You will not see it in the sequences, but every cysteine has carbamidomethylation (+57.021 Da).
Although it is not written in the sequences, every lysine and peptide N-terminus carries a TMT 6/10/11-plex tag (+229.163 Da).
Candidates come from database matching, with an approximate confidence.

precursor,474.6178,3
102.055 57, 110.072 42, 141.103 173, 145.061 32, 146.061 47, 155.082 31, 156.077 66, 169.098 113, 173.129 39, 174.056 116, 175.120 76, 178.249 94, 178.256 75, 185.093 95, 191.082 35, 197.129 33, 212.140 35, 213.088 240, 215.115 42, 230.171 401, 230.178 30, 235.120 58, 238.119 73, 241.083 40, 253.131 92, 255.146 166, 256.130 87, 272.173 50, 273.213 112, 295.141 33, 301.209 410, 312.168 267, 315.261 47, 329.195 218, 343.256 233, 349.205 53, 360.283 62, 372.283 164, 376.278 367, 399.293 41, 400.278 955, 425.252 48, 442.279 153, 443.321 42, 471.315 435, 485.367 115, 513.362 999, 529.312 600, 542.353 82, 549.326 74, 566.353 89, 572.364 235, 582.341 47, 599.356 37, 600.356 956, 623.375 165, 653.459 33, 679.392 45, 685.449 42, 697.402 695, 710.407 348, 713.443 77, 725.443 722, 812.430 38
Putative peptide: AVLPDPASLGPR
Certainty: 0.99
Competing matches: none found
Modifications: only the fixed ones
Molecular formula: C61[13C]4H109N16[15N]O18
Calculated monoisotopic mass: 1420.8241 Da
Mass error: +5.2 ppm
Explained intensity: 62%
Cleavages seen: 10 of 11
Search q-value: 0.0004
Source protein: Saccharopine dehydrogenase (Dhaf_1555, B8FP80)
Residues: 289-300
Order not fixed by the main ion series: P6-A7
Peak annotations:
141.103 → PA-CO internal
155.082 → GP internal
169.098 → PA internal
175.120 → y1
185.093 → PD-CO internal
213.088 → PD internal
230.171 → tag ion
238.119 → PAS-H2O internal
255.146 → y2-NH3
256.130 → PAS internal
272.173 → y2
273.213 → a1
301.209 → b1
312.168 → y3-NH3
329.195 → y3
349.205 → y7^2+
372.283 → a2
400.278 → b2
425.252 → y4-NH3
442.279 → y4
485.367 → a3
513.362 → b3
529.312 → y5
582.341 → y6-H2O
679.392 → y7-H2O
697.402 → y7
725.443 → b5
812.430 → y8

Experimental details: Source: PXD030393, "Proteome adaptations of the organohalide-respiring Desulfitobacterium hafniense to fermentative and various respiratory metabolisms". Sample species: Desulfitobacterium hafniense DCB-2. Conditions of this sample: strain: DCB-2; material: cells; extract: OFF-Gel peptide fraction; fraction: 04. enzyme=trypsin. The instrument in this experiment was Orbitrap Fusion Lumos; ions were fragmented by HCD.